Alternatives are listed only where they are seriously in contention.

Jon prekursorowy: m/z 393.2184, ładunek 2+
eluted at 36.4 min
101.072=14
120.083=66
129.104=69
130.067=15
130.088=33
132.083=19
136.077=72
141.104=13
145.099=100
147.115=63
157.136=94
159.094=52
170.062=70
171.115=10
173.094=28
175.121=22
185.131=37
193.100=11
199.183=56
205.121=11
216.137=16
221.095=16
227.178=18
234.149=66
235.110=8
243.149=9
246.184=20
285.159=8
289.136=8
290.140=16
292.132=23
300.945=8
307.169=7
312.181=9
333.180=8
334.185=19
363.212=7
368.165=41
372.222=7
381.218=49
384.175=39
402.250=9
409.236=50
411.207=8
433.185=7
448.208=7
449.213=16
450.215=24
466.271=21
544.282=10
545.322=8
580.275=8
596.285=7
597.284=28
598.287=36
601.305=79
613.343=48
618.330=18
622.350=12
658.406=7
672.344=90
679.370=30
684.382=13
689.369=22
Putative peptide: LAGYFSK 0.99
Modifications: none | Chemical formula: C38H56N8O10 | Intensity explained: 45% | Bonds covered: 6 of 6
Annotated peaks:
101.072=14 (unassigned)
120.083=66 (imm. F)
129.104=69 (y1-H2O)
130.067=15 (unassigned)
130.088=33 (y1-NH3)
132.083=19 (unassigned)
136.077=72 (imm. Y)
141.104=13 (unassigned)
145.099=100 (unassigned)
147.115=63 (y1)
157.136=94 (a2)
159.094=52 (unassigned)
170.062=70 (unassigned)
171.115=10 (unassigned)
173.094=28 (unassigned)
175.121=22 (unassigned)
185.131=37 (b2)
193.100=11 (unassigned)
199.183=56 (unassigned)
205.121=11 (unassigned)
216.137=16 (y2-H2O)
221.095=16 (unassigned)
227.178=18 (unassigned)
234.149=66 (y2)
235.110=8 (unassigned)
243.149=9 (unassigned)
246.184=20 (unassigned)
285.159=8 (unassigned)
289.136=8 (unassigned)
290.140=16 (unassigned)
292.132=23 (internal AGY)
300.945=8 (unassigned)
307.169=7 (unassigned)
312.181=9 (unassigned)
333.180=8 (unassigned)
334.185=19 (unassigned)
363.212=7 (unassigned)
368.165=41 (internal GYF)
372.222=7 (unassigned)
381.218=49 (y3)
384.175=39 (unassigned)
402.250=9 (unassigned)
409.236=50 (unassigned)
411.207=8 (unassigned)
433.185=7 (unassigned)
448.208=7 (unassigned)
449.213=16 (unassigned)
450.215=24 (unassigned)
466.271=21 (unassigned)
544.282=10 (y4)
545.322=8 (unassigned)
580.275=8 (unassigned)
596.285=7 (unassigned)
597.284=28 (unassigned)
598.287=36 (unassigned)
601.305=79 (y5)
613.343=48 (unassigned)
618.330=18 (unassigned)
622.350=12 (unassigned)
658.406=7 (unassigned)
672.344=90 (y6)
679.370=30 (unassigned)
684.382=13 (unassigned)
689.369=22 (unassigned)

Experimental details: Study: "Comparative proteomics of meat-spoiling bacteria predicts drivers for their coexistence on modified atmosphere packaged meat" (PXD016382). Conditions of this sample: material: bacterial cells; medium: meat simulation medium; time: exponential growth phase. Proteins were subjected to digestion with trypsin. Instrument: Q Exactive HF-X (fragmentation by HCD).